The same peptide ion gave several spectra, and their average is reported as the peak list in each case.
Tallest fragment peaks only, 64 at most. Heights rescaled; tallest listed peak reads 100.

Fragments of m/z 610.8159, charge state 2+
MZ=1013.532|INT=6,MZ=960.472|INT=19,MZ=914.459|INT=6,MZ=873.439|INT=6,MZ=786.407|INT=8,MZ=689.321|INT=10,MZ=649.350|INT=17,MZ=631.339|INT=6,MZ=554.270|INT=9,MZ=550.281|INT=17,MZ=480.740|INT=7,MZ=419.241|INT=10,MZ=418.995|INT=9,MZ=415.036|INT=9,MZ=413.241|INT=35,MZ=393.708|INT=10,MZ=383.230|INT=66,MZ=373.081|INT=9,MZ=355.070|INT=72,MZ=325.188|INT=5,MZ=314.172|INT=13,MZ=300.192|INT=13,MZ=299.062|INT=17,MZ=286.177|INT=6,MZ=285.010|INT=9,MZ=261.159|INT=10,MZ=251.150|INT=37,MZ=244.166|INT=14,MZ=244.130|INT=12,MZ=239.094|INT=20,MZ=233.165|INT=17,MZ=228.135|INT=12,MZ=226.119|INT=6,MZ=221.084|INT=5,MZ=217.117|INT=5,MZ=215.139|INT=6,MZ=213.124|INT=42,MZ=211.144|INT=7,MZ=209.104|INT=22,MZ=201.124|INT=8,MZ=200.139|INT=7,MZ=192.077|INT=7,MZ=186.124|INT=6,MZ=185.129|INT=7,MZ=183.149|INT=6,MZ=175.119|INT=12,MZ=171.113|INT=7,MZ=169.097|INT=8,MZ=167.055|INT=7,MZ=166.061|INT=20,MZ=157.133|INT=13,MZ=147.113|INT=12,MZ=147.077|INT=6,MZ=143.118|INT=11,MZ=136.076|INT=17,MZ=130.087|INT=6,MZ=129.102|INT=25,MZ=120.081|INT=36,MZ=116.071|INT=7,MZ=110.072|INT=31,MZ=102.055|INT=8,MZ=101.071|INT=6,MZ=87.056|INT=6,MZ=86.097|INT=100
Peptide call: IFSSHVMPFR (prob. 99%)
Modified residues: none
Chemical formula: C57H85N15O13S
Calculated mass: 1219.6172 Da
Share of listed intensity explained: 31%
Protein: C4-dicarboxylic acid transporter DauA (dauA, P0AFR2)
Annotated peaks: L/I immonium 86.097, F immonium 120.081, H immonium 110.072, y8 960.472, y4 550.281, y5 649.350, a2 233.165, y1 175.119, y6++ 393.708, y3 419.241, b2 261.159, y9++ 554.270, y6 786.407, y8++ 480.740, y7 873.439

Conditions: Material from Escherichia coli was analysed. Fragmentation used: HCD.